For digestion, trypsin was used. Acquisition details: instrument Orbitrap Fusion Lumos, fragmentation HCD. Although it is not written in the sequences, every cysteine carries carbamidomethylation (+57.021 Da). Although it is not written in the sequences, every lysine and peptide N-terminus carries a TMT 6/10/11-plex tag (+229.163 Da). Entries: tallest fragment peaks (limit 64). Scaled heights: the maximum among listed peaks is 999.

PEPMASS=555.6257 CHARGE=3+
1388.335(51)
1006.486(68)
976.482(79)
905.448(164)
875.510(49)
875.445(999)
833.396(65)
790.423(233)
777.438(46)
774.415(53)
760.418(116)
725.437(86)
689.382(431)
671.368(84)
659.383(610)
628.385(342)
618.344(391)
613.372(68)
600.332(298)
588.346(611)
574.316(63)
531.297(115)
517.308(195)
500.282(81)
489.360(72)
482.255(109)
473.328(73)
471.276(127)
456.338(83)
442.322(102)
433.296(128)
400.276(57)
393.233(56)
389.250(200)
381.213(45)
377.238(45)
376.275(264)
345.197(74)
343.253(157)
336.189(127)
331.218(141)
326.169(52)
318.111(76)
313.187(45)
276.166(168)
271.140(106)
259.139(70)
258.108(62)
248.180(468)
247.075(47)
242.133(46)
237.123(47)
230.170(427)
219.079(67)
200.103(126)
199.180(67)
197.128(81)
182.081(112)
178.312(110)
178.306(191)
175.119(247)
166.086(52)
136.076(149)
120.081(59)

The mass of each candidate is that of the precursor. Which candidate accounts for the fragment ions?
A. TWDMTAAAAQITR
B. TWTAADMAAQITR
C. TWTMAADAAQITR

B

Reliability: very strong
Interpreted peaks: 175.119 y1, 200.103 int AQ, 219.079 int DM-CO, 230.170 intact tag, 247.075 int DM, 258.108 int AAD, 259.139 y2-NH3, 271.140 int AAQ, 276.166 y2, 313.187 int AQI, 318.111 int ADM, 331.218 b1, 389.250 y3, 500.282 y4-NH3, 517.308 y4, 588.346 y5, 600.332 b3-H2O, 618.344 b3, 659.383 y6, 671.368 b4-H2O, 689.382 b4, 760.418 b5, 790.423 y7, 875.445 b6, 905.448 y8, 976.482 y9, 1006.486 b7